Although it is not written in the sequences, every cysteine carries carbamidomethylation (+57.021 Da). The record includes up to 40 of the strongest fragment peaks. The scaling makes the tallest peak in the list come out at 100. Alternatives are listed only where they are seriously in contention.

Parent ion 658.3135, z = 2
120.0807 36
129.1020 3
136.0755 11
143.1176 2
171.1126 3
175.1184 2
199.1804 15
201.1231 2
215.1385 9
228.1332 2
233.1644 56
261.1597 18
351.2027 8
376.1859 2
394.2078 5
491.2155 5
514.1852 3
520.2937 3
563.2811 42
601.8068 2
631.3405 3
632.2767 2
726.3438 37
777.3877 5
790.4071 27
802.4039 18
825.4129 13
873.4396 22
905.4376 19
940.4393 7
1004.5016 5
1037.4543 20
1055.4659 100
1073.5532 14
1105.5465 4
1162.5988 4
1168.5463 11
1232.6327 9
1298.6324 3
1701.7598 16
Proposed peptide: FLS[+27.9949]DVYPDGFK
Probability correct: 90%
Elemental formula: C63H86N12O19; Intensity explained: 65%; Observed mass: 1314.612 Da; Stretches of unproven order: P7-D8, G9-K11
Ion assignments:
ion	m/z
y9	1055.4659
a2	233.1644
y5	563.2811
y6	726.3438
Imm-F	120.0807
y9-H2O	1037.4543
b2	261.1597
y7	825.4129
Imm-Y	136.0755
y10	1168.5463
y3	351.2027
y8	940.4393
b4	491.2155
y1-H2O	129.1020
b3	376.1859

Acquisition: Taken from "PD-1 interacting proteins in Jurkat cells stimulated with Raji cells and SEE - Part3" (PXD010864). The sample comes from Homo sapiens. Affinity purification-mass spectrometry of Twin-Strep-tagged PD-1 expressed in Jurkat T cells to define the PD-1 interactome after contact with Raji B cells, with or without PD-L1 and the superantigen SEE. Cells were lysed before or 2 and 5 min after contact, with untagged PD-1 Jurkat cells as specificity controls, in three biological replicates. The runs here are peak lists from data-dependent runs used for spectral library building. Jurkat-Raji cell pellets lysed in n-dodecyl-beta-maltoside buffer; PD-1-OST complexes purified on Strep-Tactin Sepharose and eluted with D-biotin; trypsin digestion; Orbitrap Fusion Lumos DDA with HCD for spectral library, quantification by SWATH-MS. Sample conditions: strain: Jurkat T cells with Raji B cells; material: cell lysate; extract: Strep-Tactin affinity purification of PD-1 complexes. Enzymatic digestion was performed using trypsin. The instrument used was Orbitrap Fusion Lumos. Processing: isotope clusters collapsed and converted to charge 1; other peaks left as measured.